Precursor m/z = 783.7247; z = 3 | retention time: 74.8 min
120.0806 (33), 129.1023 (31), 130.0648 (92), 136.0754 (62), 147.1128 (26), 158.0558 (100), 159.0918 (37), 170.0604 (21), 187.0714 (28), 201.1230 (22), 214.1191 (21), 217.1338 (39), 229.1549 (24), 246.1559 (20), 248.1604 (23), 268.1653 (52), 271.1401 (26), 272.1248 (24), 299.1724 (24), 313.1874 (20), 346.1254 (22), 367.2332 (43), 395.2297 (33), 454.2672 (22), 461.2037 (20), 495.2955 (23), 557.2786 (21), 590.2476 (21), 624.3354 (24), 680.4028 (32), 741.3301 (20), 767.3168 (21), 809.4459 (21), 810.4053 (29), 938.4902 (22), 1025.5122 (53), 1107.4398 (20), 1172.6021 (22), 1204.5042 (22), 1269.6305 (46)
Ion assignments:
- 147.1128: y1
- 248.1604: y2
- 395.2297: y3
- 680.4028: y6
- 809.4459: y7
- 938.4902: y8
- 1025.5122: y9
- 1172.6021: y10
- 1269.6305: y11
- 158.0558: b1
- 271.1401: b2
- 129.1023: y1-H2O
- 268.1653: int LPG
- 346.1254: int SEE
- 367.2332: int PGLV
- 461.2037: int EPFS
- 495.2955: int PGLVQ
- 590.2476: int PFSEE
- 624.3354: int PGLVQE
- 120.0806: imm(F)
Best hit: [+43.0058]-NLPGLVQEGEPFSEEATLFTK
Estimated probability: 99%
Molecular formula: C105H161N25O36 | Error: -0.6 ppm | Matched intensity: 53% | Bond coverage: 11 of 20 | Species: Homo sapiens | Precursor neutral mass: 2348.152 Da

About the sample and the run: The sample material stems from Homo sapiens. Cleavage enzyme: trypsin. Fragmentation by HCD.